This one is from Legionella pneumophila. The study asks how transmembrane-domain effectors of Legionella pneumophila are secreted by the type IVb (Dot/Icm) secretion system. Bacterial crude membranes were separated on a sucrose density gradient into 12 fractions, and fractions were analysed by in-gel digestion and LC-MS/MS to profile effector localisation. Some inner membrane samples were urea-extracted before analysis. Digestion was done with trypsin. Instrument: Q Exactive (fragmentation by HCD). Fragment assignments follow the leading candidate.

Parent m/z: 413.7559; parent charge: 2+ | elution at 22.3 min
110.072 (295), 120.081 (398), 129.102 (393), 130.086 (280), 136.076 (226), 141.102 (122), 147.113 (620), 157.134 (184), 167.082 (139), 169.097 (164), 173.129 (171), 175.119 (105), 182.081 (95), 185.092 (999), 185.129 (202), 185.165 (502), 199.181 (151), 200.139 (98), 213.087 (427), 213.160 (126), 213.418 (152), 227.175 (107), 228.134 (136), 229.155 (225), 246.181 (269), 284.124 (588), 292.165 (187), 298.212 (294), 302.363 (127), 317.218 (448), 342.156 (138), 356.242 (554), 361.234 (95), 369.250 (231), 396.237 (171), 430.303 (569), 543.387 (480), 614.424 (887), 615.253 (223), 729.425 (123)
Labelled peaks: 129.102 y1-H2O; 130.086 y1-NH3; 141.102 internal PA-CO; 147.113 y1; 157.134 internal AI-CO; 169.097 internal PA; 185.092 a2; 185.129 internal AI; 199.181 internal II-CO; 213.087 b2; 227.175 internal II; 229.155 y2-NH3; 246.181 y2; 284.124 b3; 298.212 internal AII; 317.218 y3; 356.242 y7++; 369.250 internal AIIA; 430.303 y4; 543.387 y5; 614.424 y6
Top hit: DPAIIAVK
Confidence in the match: 0.99
Modifications: none
Molecular formula: C38H67N9O11
Error: +1.5 ppm
Share of listed intensity explained: 70%
Cleavages seen: 7 of 7